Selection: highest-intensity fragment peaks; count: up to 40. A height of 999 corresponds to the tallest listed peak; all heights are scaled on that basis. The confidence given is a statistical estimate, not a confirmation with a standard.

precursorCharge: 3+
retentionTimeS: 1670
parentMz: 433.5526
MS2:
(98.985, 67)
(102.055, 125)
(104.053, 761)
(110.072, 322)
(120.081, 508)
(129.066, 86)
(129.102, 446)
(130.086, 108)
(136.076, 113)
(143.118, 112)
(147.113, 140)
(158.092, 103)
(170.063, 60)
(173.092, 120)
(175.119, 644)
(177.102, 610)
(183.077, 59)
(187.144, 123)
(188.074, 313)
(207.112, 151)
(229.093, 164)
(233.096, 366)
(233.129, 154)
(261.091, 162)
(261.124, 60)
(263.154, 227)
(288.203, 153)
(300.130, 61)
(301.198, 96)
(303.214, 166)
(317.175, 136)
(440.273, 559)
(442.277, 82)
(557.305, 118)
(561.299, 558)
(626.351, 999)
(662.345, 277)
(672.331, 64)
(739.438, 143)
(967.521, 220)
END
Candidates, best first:
1. MEAGGNIWHKR | near certain
Precursor mass error: +0.8 ppm
Backbone bonds with an ion: 7 of 10
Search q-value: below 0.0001
Protein match: Crp-related (G4V7B6)
Precursor neutral mass: 1297.636 Da
Order taken from the database: M1-E2, G4-N6
Peak annotations: [(175.12, "y1"), (303.21, "y2"), (440.27, "y3"), (626.35, "y4"), (739.44, "y5"), (967.52, "y8"), (261.09, "b2"), (158.09, "y1-NH3"), (233.10, "a2"), (129.07, "int. AG"), (229.09, "int. GGN"), (300.13, "int. AGGN"), (102.06, "immonium E"), (104.05, "immonium M"), (110.07, "immonium H")]

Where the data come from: organism=Schistosoma mansoni. Recorded for this sample: material: esophageal fragment; time: adult, 45 days after mouse infection. Protease for the digest: trypsin.